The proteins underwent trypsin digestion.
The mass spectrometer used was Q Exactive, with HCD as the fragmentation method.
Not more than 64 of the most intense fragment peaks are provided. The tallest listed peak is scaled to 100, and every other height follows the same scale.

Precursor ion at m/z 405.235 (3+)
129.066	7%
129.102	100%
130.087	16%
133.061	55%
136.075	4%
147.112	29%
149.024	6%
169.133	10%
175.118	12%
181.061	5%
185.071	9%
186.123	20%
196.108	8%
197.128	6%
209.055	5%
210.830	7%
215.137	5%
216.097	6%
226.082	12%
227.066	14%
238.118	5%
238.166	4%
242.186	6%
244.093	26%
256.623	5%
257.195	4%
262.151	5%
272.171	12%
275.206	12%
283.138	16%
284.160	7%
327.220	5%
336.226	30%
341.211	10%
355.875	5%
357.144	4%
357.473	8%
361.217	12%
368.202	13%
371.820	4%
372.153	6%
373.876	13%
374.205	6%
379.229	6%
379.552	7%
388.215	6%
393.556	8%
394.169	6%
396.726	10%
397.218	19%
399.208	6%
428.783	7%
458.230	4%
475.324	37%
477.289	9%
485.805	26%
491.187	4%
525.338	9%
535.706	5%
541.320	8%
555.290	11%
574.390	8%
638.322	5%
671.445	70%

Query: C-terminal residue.
K, lysine.

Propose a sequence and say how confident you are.
  DQNGKPVSLKK: 99%

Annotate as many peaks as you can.
y1-18 129.102 | y1-17 130.087 | y1 147.112 | a2 216.097 | b2-18 226.082 | b2-17 227.066 | y4^2+ 238.166 | b2 244.093 | y2-18 257.195 | y2 275.206 | PVS internal 284.160 | y6-18^2+ 327.220 | y6^2+ 336.226 | NGKP internal 397.218 | y8^2+ 428.783 | y4 475.324 | y9-17^2+ 477.289 | y9^2+ 485.805 | PVSLK internal 525.338 | y10-17^2+ 541.320 | y5 574.390 | y6 671.445

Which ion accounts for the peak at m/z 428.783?
mz=428.783; ion=y8^2+; description=the last 8 residues (GKPVSLKK), charge 2+